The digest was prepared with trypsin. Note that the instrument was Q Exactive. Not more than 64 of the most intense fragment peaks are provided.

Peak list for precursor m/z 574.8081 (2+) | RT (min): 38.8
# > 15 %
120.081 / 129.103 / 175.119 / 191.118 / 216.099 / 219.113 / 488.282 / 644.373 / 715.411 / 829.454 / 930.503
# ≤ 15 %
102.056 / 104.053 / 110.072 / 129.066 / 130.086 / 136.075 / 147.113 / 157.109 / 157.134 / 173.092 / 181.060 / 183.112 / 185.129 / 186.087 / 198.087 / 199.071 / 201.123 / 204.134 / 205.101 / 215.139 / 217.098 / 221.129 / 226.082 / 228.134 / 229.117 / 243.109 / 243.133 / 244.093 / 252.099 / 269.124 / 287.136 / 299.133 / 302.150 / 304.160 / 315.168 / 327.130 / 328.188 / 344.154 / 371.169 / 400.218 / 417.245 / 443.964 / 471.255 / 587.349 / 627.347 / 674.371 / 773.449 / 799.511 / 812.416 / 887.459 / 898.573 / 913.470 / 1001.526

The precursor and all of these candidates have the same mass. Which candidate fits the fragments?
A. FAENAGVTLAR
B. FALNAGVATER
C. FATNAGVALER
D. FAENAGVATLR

The answer is C.

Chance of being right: 99%
Annotated peaks: 102.056 -> Imm-E, 120.081 -> Imm-F, 129.066 -> int AG, 157.109 -> y1-H2O, 157.134 -> int AL-CO, 173.092 -> int AT, 175.119 -> y1, 185.129 -> int AL, 186.087 -> int NA, 191.118 -> a2, 198.087 -> int TN-H2O, 215.139 -> int LE-CO, 216.099 -> int TN, 219.113 -> b2, 228.134 -> int AGV, 243.109 -> int NAG, 243.133 -> int LE, 287.136 -> y2-NH3, 302.150 -> b3-H2O, 304.160 -> y2, 344.154 -> int TNAG, 400.218 -> y3-NH3, 417.245 -> y3, 471.255 -> y4-NH3, 488.282 -> y4, 587.349 -> y5, 627.347 -> y6-NH3, 644.373 -> y6, 715.411 -> y7, 829.454 -> y8, 913.470 -> y9-NH3, 930.503 -> y9